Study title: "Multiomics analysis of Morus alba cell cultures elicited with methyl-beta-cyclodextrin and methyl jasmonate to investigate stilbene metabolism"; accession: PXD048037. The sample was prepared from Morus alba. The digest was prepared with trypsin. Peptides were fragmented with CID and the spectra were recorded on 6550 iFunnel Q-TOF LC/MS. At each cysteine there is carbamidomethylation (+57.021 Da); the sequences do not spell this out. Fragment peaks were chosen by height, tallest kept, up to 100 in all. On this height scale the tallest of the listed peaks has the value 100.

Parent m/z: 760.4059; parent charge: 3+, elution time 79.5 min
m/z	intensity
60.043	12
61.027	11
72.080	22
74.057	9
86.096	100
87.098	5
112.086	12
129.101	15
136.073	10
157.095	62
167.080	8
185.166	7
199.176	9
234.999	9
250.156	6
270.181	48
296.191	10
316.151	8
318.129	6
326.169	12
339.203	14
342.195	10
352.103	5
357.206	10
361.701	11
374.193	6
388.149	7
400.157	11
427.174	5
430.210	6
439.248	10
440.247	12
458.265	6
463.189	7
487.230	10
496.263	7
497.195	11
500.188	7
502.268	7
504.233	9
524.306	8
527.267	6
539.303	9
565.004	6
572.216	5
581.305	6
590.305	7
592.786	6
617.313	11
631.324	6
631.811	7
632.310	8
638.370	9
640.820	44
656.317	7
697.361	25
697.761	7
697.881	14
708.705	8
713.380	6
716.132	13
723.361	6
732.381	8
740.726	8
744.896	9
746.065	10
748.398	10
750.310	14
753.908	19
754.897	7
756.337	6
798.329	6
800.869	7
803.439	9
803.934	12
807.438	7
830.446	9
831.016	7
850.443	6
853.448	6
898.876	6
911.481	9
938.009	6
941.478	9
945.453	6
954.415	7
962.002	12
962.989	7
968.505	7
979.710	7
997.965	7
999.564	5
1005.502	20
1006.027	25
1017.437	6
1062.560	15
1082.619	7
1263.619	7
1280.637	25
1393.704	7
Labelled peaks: 539.303 [y5] | 638.370 [y6 +V] | 853.448 [y8 +NT] | 1280.637 [y12] | 640.820 [y12^2] | 1393.704 [y13 +L] | 697.361 [y13^2] | 753.908 [y14^2 +I] | 803.439 [y15^2 +V] | 911.481 [y17^2 +SE] | 962.002 [y18^2 +T] | 1005.502 [y19^2 +S] | 157.095 [b1 +(+43.01)-L] | 270.181 [b2 +I] | 458.265 [b4 +ST] | 999.564 [b9] | 361.701 [y7-NH3^2] | 1263.619 [y12-NH3] | 631.811 [y12-H2O^2] | 632.310 [y12-NH3^2] | 744.896 [y14-H2O^2] | 339.203 [b3-H2O] | 440.247 [b4-H2O] | 656.317 [b6-H2O] | 129.101 [a1] | 316.151 [int(SEV)] | 318.129 [int(TSE)] | 72.080 [imm. V] | 86.096 [imm. L/I] | 112.086 [imm. R-NH3] | 87.098 [imm. L/I 13C] | 803.934 [y15^2 13C]
Best hit: (+43.01)-LISTSEVILPNSENTVGGHLR, highly likely
Mass error: +1.8 ppm; Protein match: Stilbene synthase 4 (STS4, A0A1B2LQU7); Protein positions: 247-267